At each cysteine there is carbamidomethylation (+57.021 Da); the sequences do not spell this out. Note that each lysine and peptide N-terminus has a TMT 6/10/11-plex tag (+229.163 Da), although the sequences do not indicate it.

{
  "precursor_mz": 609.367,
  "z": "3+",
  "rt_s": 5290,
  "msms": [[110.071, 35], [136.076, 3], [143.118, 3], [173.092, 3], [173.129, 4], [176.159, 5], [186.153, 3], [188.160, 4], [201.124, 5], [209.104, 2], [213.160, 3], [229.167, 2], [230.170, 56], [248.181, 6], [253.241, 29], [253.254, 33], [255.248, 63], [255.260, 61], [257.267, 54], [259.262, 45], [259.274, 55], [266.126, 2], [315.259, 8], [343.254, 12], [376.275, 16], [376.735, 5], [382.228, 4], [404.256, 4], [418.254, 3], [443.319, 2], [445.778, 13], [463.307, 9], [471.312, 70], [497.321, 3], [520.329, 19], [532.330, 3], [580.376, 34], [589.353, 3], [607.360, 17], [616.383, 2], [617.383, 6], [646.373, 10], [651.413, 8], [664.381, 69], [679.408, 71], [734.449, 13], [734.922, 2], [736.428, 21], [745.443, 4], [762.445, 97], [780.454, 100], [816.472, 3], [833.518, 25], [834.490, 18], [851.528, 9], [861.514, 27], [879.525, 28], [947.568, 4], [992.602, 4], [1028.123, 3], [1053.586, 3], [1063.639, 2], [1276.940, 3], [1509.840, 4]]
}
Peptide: IQHATVLAVGSGSK [confident, 99%]
PTMs: only the fixed ones | Monoisotopic mass: 1825.0827 Da | Cleavages seen: 12 of 13 | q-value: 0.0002 | From protein: 10 kDa heat shock protein, mitochondrial (MGAL_10B046844, A0A8B6GRZ3) | Location: 40-53 | Protein's organism: Mytilus galloprovincialis
Fragment assignments:
m/z 376.275: y1+
m/z 463.307: y2+
m/z 520.329: y3+
m/z 607.360: y4+
m/z 664.381: y5+
m/z 382.228: y6++
m/z 834.490: y7+
m/z 947.568: y8+
m/z 343.254: b1+
m/z 471.312: b2+
m/z 679.408: b4+
m/z 780.454: b5+
m/z 879.525: b6+
m/z 992.602: b7+
m/z 1063.639: b8+
m/z 532.330: b8++
m/z 589.353: y4-H2O+
m/z 646.373: y5-H2O+
m/z 745.443: y6-H2O+
m/z 816.472: y7-H2O+
m/z 762.445: b5-H2O+
m/z 861.514: b6-H2O+
m/z 315.259: a1+
m/z 443.319: a2+
m/z 580.376: a3+
m/z 651.413: a4+
m/z 851.528: a6+
m/z 173.092: int AT
m/z 173.129: int TV-CO
m/z 201.124: int TV
m/z 209.104: int HA
m/z 213.160: int VL
m/z 266.126: int QH
m/z 110.071: H immonium
m/z 230.170: cleaved tag

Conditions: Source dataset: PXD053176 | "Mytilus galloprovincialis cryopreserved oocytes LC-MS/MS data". This sample is of Mytilus galloprovincialis origin. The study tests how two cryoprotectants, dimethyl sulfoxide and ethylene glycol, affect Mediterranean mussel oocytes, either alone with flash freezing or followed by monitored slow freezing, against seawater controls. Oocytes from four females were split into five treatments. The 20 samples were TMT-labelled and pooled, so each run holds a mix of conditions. Sample details: material: oocytes; multiplexed conditions: seawater control, DMSO 1.5 M, ethylene glycol 1.5 M, each cryoprotectant with flash freezing or monitored slow freezing; fraction: 7. Digestion of the proteins employed trypsin. Run on LTQ Orbitrap Elite.